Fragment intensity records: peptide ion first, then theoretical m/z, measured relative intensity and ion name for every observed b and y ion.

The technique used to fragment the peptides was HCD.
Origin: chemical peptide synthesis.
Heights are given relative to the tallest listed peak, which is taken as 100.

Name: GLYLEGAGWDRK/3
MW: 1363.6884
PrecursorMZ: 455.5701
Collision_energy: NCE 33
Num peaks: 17
147.113 6 y1
171.113 17 b2
303.214 34 y2
331.174 13 y5 2+
334.176 8 b3
366.693 9 y6 2+
395.204 30 y7 2+
418.241 19 y3
459.725 36 y8 2+
516.267 40 y9 2+
597.799 25 y10 2+
604.320 15 y4
661.342 53 y5
732.379 21 y6
789.400 100 y7
918.443 94 y8
1031.527 13 y9

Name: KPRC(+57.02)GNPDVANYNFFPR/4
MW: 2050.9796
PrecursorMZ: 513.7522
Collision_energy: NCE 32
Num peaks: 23
136.589 4 y2 2+
175.119 22 y1
210.124 2 y3 2+
226.155 2 b2
272.172 87 y2
283.658 3 y4 2+
340.679 2 y5 2+
357.179 9 b6 2+
405.706 4 b7 2+
419.240 53 y3
463.219 76 b8 2+
496.233 3 b13 3+
512.753 93 b9 2+
545.256 2 b14 3+
548.272 70 b10 2+
566.309 73 y4
605.293 100 b11 2+
680.352 38 y5
686.825 25 b12 2+
713.351 12 b6
743.846 15 b13 2+
843.415 5 y6
925.431 4 b8

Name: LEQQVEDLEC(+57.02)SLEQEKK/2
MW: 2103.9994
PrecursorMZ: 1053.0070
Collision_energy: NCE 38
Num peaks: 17
147.113 16 y1
243.134 100 b2
275.208 46 y2
371.193 90 b3
404.250 15 y3
499.251 48 b4
532.309 35 y4
598.320 13 b5
661.352 50 y5
774.436 25 y6
861.468 38 y7
1021.498 57 y8
1150.541 36 y9
1263.625 37 y10
1378.652 26 y11
1507.694 29 y12
1606.763 12 y13

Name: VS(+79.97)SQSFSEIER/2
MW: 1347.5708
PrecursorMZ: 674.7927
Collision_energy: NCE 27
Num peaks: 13
175.119 11 y1
267.074 8 b2
304.162 10 y2
417.246 11 y3
482.165 2 b4
498.243 6 y8 2+
546.288 13 y4
633.320 62 y5
780.389 50 y6
867.421 100 y7
995.479 23 y8
1082.511 16 y9
1249.510 2 y10

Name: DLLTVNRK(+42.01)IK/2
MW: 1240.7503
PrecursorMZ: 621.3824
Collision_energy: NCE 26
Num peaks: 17
147.113 50 y1
229.118 60 b2
260.197 17 y2
342.202 22 b3
430.302 7 y3
443.250 23 b4
450.785 39 y7 2+
491.788 18 b8 2+
507.327 55 y8 2+
548.330 6 b9 2+
563.869 100 y9 2+
700.446 35 y5
799.515 36 y6
900.562 61 y7
982.568 26 b8
1013.647 19 y8
1095.652 56 b9

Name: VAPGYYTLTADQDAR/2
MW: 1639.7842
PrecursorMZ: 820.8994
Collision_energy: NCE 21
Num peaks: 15
171.113 1 b2
246.156 1 y2
488.250 3 b5
489.242 2 y4
604.269 2 y5
651.314 3 b6
675.306 4 y6
735.847 100 y13 2+
771.365 4 y14 2+
776.353 7 y7
865.445 2 b8
889.437 3 y8
990.485 5 y9
1153.548 6 y10
1470.686 2 y13

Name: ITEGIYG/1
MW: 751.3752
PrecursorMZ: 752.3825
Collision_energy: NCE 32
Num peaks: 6
215.139 36 b2
239.103 34 y2
344.182 5 b3
352.187 4 y3
401.203 100 b4
514.287 10 b5

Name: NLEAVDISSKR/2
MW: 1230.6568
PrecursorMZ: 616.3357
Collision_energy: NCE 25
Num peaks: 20
175.119 8 y1
228.134 100 b2
303.214 2 y2
357.177 52 b3
390.246 7 y3
402.732 2 y7 2+
428.214 43 b4
438.251 9 y8 2+
477.278 22 y4
502.772 62 y9 2+
527.282 15 b5
559.314 28 y10 2+
590.362 30 y5
642.309 16 b6
705.389 70 y6
755.393 4 b7
804.457 55 y7
842.425 1 b8
875.495 87 y8
1004.537 91 y9

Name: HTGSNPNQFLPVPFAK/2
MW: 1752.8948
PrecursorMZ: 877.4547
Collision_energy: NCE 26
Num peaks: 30
147.113 5 y1
218.150 11 y2
239.114 30 b2
296.135 2 b3
365.218 3 y3
383.167 3 b4
462.271 100 y4
492.220 3 b9 2+
497.210 20 b5
548.762 6 b10 2+
561.340 1 y5
597.289 3 b11 2+
629.353 1 y11 2+
646.823 2 b12 2+
658.392 42 y6
708.306 3 b7
768.883 1 b14 2+
771.476 8 y7
808.925 7 y15 2+
836.365 7 b8
918.545 6 y8
983.433 9 b9
1046.603 1 y9
1096.517 35 b10
1193.570 3 b11
1257.699 21 y11
1292.638 52 b12
1371.742 3 y12
1515.795 11 y14
1536.759 1 b14

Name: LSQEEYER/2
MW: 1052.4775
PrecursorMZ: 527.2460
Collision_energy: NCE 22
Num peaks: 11
175.119 17 y1
201.123 55 b2
304.162 23 y2
329.182 9 b3
427.188 100 y6 2+
467.225 32 y3
470.704 44 y7 2+
596.267 22 y4
725.310 73 y5
853.369 92 y6
940.401 68 y7

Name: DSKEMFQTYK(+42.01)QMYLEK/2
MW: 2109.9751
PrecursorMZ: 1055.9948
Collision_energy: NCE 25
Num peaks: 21
276.155 12 y2
331.161 11 b3
389.239 32 y3
460.204 41 b4
552.303 15 y4
591.244 38 b5
683.343 12 y5
738.313 13 b6
811.402 12 y6
866.371 29 b7
954.965 34 y14 2+
967.419 12 b8
981.507 43 y7
998.481 100 y15 2+
1144.571 32 y8
1245.618 53 y9
1300.588 13 b10
1373.677 41 y10
1520.745 54 y11
1559.687 11 b12
1651.786 15 y12

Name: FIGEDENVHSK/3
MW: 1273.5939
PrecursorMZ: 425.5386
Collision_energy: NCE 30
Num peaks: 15
147.113 26 y1
234.145 43 y2
261.160 20 b2
357.182 3 y6 2+
371.204 63 y3
414.696 29 y7 2+
470.272 19 y4
479.217 5 y8 2+
507.728 50 y9 2+
564.270 9 y10 2+
584.315 40 y5
713.358 29 y6
828.385 100 y7
957.427 3 y8
1014.449 25 y9